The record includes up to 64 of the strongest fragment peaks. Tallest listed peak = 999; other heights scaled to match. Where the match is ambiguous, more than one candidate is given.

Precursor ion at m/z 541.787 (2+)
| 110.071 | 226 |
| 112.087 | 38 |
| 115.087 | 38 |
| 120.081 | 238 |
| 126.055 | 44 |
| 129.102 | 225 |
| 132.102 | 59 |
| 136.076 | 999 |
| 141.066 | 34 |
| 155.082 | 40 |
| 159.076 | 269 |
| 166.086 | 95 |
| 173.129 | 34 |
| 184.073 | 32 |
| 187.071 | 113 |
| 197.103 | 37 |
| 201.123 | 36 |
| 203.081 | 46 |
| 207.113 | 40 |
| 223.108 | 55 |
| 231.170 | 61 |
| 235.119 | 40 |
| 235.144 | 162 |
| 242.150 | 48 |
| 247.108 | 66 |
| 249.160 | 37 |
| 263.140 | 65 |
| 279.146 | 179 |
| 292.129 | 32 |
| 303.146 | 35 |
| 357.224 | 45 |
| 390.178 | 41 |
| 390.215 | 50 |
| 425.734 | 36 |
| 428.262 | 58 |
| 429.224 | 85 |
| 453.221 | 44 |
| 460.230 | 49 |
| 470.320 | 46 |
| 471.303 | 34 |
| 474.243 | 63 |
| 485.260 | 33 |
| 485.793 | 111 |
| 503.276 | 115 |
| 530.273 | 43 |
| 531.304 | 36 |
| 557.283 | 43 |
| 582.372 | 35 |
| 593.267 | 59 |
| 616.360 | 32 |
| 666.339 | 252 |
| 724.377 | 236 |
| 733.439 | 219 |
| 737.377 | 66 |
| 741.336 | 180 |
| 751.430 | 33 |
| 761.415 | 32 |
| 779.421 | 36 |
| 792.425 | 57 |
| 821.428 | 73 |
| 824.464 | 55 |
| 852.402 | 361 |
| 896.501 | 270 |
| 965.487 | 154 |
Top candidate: DAYSRMKLV 99%
Calculated monoisotopic mass: 1081.5590 Da | Bonds covered: 5 of 8 | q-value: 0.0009 | Source protein: Oxysterol-binding protein-related protein 5 (OSBPL5, Q9H0X9) | Species: Homo sapiens | Neutral mass: 1081.559 Da
Annotation: 112.087 -> imm. R-NH3 | 136.076 -> imm. Y | 159.076 -> a2 | 187.071 -> b2 | 231.170 -> y2 | 474.243 -> b8-H2O(2+) | 503.276 -> int(SRMK) | 593.267 -> b5 | 733.439 -> y6 | 852.402 -> b7 | 896.501 -> y7 | 965.487 -> b8

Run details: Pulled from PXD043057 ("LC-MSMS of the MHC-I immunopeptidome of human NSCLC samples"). The sample was prepared from Homo sapiens. The sample: material: lung tumor tissue; clinical group: non-small cell lung carcinoma; extract: MHC class I immunoprecipitation (W6/32), eluted peptides. Which protease was used? None; the peptides were measured undigested. Source instrument: orbitrap.